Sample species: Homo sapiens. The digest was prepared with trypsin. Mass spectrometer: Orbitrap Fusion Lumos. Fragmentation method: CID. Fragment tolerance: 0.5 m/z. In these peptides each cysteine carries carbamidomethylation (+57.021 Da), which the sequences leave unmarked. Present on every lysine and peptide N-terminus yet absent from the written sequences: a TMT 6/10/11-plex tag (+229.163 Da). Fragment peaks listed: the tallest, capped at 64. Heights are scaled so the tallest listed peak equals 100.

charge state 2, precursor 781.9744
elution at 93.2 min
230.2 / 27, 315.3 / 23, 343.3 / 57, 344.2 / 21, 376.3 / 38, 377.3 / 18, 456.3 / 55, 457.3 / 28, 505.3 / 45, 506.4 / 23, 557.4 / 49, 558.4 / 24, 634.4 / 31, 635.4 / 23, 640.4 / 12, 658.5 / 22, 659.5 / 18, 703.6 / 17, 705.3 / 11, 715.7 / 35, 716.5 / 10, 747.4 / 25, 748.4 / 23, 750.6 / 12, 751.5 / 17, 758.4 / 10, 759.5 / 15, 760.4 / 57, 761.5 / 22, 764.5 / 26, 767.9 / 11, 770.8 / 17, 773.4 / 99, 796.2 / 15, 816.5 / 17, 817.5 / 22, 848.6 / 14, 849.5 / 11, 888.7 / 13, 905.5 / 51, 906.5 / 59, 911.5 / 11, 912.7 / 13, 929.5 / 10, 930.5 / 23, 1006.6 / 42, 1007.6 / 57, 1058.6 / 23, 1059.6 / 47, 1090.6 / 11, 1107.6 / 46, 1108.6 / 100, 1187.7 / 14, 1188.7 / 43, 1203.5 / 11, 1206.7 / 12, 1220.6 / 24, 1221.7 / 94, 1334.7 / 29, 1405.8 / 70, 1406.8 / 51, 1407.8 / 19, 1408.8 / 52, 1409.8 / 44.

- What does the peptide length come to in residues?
  10 residues long.

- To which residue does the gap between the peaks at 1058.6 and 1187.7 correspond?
  The step is 129.1; glutamate (E) has residue mass 129.0 and matches it.

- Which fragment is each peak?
  376.3 y1 +K, 505.3 y2 +E, 634.4 y3 +E, 747.4 y4 +I, 848.6 y5 +T, 905.5 y6 +G, 1006.6 y7 +T, 1107.6 y8 +T, 1220.6 y9 +L, 343.3 b1 +L, 456.3 b2 +L, 557.4 b3 +T, 658.5 b4 +T, 816.5 b6 +GT, 929.5 b7 +I, 1058.6 b8 +E, 1187.7 b9 +E, 1090.6 y8-NH3, 640.4 b4-H2O, 911.5 b7-H2O, 315.3 a1, 558.4 b3 M+1

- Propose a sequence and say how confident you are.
  LLTTGTIEEK
Reliability: very high